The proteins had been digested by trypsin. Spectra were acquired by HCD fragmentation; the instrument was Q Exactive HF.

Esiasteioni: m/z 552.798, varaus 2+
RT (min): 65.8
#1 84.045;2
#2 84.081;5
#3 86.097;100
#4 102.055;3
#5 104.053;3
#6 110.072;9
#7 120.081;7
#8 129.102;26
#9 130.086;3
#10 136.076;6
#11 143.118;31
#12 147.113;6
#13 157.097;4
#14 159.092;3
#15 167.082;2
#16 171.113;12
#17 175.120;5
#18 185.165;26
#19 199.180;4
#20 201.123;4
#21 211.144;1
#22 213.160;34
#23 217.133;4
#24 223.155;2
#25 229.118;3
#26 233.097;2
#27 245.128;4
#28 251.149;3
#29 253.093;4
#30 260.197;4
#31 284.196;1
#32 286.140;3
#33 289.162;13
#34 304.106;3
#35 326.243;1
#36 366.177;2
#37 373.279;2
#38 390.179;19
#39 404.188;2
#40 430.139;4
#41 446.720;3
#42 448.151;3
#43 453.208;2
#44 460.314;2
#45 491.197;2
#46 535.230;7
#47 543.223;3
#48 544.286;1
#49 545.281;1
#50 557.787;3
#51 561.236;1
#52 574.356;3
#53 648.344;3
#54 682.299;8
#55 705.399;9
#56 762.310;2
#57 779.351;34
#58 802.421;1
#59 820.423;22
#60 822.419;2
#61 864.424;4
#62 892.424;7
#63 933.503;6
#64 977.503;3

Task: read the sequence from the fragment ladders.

Precursor (2+) at m/z 552.798: neutral mass 1103.581 Da.

y series, read from the C-terminus, starting from water plus a proton (19.018):
y1 175.120: +156.102 = R
y2 289.162: +114.042 = N
y3 404.188: +115.026 = D
y4 535.230: +131.042 = M
y5 682.299: +147.069 = F
y6 779.351: +97.052 = P
y7 892.424: +113.073 = L/I
Delta mass, final y ion to intact peptide (MH+): 212.16 = tentatively L/I + V, order unknown

b-ion series, N-terminus onward, starting at 1.007 (a proton):
b2 213.160: +212.153 = tentatively L/I + V, order unknown
b3 326.243: +113.083 = L/I

Reading, N- to C-terminus: [212.153]LPFMDNR (unresolved stretches are given as masses). Any L could be I.

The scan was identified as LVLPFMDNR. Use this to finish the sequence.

212.153 = LV (calculated 212.152)
Peptide mass: 1103.580 Da (calculated).

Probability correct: 0.99
Peaks accounted for: 175.12 = y_1, 289.16 = y_2, 404.19 = y_3, 535.23 = y_4, 682.30 = y_5, 779.35 = y_6, 390.18 = y_6++, 892.42 = y_7, 446.72 = y_7++, 213.16 = b_2, 326.24 = b_3, 185.17 = a_2, 544.29 = precursor-NH3++, 211.14 = internal LP, 217.13 = internal PF-CO, 245.13 = internal PF, 491.20 = internal PFMD, 86.10 = imm L/I, 104.05 = imm M, 120.08 = imm F